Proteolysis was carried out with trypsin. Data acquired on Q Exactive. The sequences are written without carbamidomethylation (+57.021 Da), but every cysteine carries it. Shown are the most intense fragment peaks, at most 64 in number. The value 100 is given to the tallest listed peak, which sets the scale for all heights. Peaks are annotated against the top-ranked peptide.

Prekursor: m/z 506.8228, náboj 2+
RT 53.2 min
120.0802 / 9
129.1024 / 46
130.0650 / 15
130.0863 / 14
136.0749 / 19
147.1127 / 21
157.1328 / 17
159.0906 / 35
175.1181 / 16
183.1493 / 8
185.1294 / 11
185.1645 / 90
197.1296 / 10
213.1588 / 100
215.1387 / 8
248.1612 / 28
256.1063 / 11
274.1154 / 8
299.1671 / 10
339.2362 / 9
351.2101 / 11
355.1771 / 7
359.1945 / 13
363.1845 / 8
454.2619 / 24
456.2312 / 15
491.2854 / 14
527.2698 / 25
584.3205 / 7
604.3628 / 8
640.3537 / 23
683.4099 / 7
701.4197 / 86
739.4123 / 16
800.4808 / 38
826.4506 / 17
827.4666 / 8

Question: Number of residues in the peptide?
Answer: It contains 9 residues.

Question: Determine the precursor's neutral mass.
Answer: The calculation (m/z − 1.00728) × 2 returns 1011.631 Da.

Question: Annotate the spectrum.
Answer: y1-H2O at 129.1024 | y1-NH3 at 130.0863 | y1 at 147.1127 | a2 at 185.1645 | internal VP at 197.1296 | b2 at 213.1588 | y2 at 248.1612 | internal PLK at 339.2362 | y6²⁺ at 351.2101 | y3 at 363.1845 | internal PLKD at 454.2619 | y4 at 491.2854 | y5 at 604.3628 | y6-H2O at 683.4099 | y6 at 701.4197 | y7 at 800.4808

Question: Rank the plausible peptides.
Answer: IVVPLKDTK 99%
Probably mixed in: WSVLAGHSR, charge 2, m/z 506.77; its peaks: y1 at 175.1181 | b2 at 274.1154 | y4 at 456.2312 | y5 at 527.2698 | y6 at 640.3537 | y7 at 739.4123 | y8 at 826.4506